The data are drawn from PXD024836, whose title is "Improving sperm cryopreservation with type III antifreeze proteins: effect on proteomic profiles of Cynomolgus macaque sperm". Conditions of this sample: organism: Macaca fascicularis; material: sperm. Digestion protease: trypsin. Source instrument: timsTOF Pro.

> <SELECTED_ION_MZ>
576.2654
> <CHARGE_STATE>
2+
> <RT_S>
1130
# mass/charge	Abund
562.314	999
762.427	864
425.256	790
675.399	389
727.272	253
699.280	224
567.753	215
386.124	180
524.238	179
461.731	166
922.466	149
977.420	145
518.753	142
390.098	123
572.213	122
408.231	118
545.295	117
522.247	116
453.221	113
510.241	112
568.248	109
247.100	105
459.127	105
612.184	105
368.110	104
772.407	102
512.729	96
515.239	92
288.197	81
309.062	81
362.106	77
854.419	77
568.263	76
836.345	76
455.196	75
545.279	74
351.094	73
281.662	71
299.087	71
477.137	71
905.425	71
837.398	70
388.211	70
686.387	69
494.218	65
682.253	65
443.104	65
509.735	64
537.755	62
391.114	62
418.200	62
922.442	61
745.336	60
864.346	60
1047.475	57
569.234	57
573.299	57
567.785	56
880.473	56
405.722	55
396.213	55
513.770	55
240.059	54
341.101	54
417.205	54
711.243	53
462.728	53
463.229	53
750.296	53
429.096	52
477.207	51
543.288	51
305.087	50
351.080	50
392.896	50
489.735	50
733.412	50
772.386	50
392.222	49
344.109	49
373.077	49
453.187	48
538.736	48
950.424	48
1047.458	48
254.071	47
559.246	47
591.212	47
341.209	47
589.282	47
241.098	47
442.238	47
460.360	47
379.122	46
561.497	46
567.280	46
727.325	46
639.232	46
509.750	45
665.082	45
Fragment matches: 288.197 -> y(2) | 425.256 -> y(3) | 562.314 -> y(4) | 281.662 -> y(4) 2+ | 675.399 -> y(5) | 762.427 -> y(6) | 922.466 -> y(7) | 461.731 -> y(7) 2+ | 518.753 -> y(8) 2+ | 390.098 -> b(3) | 477.137 -> b(4) | 727.272 -> b(6) | 864.346 -> b(7) | 977.420 -> b(8) | 408.231 -> y(3)-NH3 | 545.295 -> y(4)-NH3 | 905.425 -> y(7)-NH3 | 453.221 -> y(7)-NH3 2+ | 509.750 -> y(8)-H2O 2+ | 510.241 -> y(8)-NH3 2+ | 373.077 -> b(3)-NH3 | 459.127 -> b(4)-H2O | 572.213 -> b(5)-H2O | 362.106 -> a(3) | 699.280 -> a(6) | 567.753 -> precursor-NH3 2+
Best candidate: DNC[+57.0215]SLHHLR (0.99)
Modified residues: carbamidomethylation on C3
Formula: C46H74N18O15S
Theoretical neutral mass: 1150.5302 Da
Share of listed intensity explained: 54%
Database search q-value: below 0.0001